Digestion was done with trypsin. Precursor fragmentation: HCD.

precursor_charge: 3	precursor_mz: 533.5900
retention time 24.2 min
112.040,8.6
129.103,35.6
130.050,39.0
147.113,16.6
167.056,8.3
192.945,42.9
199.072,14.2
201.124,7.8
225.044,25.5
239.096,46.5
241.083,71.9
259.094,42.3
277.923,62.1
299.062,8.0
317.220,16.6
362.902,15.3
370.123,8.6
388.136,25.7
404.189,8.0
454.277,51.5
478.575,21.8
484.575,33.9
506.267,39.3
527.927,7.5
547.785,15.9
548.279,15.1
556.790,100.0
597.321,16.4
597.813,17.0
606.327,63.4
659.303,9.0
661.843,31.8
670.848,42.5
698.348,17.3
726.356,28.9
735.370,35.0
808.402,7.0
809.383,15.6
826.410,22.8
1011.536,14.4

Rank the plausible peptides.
{"(ac)-SEEVTGKQEDHGIK": "90%"}

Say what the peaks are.
- 556.79: y10²⁺
- 241.08: b2-H2O
- 606.33: y11²⁺
- 454.28: y4
- 670.85: y12²⁺
- 259.09: b2
- 506.27: y9²⁺
- 130.05: b1
- 129.10: y1-H2O
- 735.37: y13²⁺
- 661.84: y12-H2O²⁺
- 726.36: y13-H2O²⁺
- 388.14: b3
- 826.41: y7
- 698.35: y6
- 597.81: y11-NH3²⁺
- 317.22: y3
- 147.11: y1
- 597.32: y11-H2O²⁺
- 547.79: y10-H2O²⁺
- 809.38: y7-NH3
- 548.28: y10-NH3²⁺
- 1011.54: y9
- 370.12: b3-H2O
- 201.12: int(VT)
- 527.93: prec-NH3³⁺
- 808.40: y7-H2O

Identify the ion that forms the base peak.
The ion y10²⁺ gives the peak at m/z 556.790; it corresponds to the last 10 residues (TGKQEDHGIK), charge 2+.